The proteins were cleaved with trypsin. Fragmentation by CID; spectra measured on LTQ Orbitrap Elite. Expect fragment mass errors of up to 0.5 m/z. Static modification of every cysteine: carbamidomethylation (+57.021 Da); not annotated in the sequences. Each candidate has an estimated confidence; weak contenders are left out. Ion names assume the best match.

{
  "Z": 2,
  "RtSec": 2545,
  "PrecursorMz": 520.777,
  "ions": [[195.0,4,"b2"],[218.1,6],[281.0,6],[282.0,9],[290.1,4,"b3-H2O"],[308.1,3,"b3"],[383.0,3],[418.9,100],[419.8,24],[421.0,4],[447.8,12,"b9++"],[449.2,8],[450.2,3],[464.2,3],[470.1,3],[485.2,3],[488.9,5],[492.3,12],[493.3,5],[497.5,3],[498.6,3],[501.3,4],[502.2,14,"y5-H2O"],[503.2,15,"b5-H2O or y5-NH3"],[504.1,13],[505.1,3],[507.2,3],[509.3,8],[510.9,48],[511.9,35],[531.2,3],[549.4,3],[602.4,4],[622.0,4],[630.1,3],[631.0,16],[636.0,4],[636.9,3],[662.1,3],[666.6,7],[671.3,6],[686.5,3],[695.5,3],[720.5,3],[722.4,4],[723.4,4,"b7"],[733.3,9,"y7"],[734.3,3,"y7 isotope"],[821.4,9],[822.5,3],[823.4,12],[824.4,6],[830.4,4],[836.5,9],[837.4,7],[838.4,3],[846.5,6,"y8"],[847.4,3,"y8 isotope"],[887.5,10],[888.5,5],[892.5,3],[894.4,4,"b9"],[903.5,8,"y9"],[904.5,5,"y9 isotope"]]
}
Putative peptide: HGLNVTTNGK, probability 99%
Modified residues: none
Molecular formula: C43H73N15O15
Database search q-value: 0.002
Precursor neutral mass: 1039.539 Da
Cleavage: one end was not made by the enzyme
Order taken from the database: N4-T7, N8-G9